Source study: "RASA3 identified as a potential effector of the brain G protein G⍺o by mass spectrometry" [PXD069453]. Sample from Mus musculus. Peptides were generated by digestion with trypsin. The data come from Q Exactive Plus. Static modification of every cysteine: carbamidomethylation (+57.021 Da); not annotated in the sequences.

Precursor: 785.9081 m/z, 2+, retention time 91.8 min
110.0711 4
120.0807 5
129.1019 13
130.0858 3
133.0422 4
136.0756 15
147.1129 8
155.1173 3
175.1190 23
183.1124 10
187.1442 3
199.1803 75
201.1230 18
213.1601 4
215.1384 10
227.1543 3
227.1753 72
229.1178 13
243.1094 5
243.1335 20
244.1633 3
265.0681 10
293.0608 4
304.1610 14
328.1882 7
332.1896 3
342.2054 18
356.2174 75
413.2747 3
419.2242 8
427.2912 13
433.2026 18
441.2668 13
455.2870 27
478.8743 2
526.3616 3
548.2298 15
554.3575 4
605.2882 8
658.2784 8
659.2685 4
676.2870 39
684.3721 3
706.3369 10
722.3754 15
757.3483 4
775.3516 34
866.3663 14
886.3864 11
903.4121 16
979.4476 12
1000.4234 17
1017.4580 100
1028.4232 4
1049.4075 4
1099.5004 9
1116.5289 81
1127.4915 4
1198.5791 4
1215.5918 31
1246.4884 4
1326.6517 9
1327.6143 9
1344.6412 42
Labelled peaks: [(175.1190, "y1+"), (199.1803, "a2+"), (201.1230, "int. EV-CO"), (215.1384, "int. LE-CO"), (227.1753, "b2+"), (229.1178, "int. EV"), (243.1094, "int. NQ"), (243.1335, "int. LE"), (304.1610, "y2+"), (328.1882, "int. EVV"), (356.2174, "b3+"), (427.2912, "a4+"), (433.2026, "y3+"), (441.2668, "int. LEVV"), (455.2870, "b4+"), (526.3616, "a5+"), (548.2298, "y4+"), (554.3575, "b5+"), (658.2784, "y5-H2O+"), (659.2685, "y5-NH3+"), (676.2870, "y5+"), (757.3483, "y6-H2O+"), (775.3516, "y6+"), (886.3864, "y7-NH3+"), (903.4121, "y7+"), (1000.4234, "y8-NH3+"), (1017.4580, "y8+"), (1099.5004, "y9-NH3+"), (1116.5289, "y9+"), (1198.5791, "y10-NH3+"), (1215.5918, "y10+"), (1327.6143, "y11-NH3+"), (1344.6412, "y11+")]
Proposed sequence: ILEVVNQVQDEER, 99%
PTMs: none
Molecular formula: C66H111N19O25
Monoisotopic mass: 1569.7999 Da
Explained intensity: 80%
Cleavages seen: 11 of 12
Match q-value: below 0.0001
Source protein: Endonuclease domain-containing 1 protein (Endod1, Q8C522)
Position in protein: 282-294
Protein's organism: Mus musculus
Order not shown by the fragments: none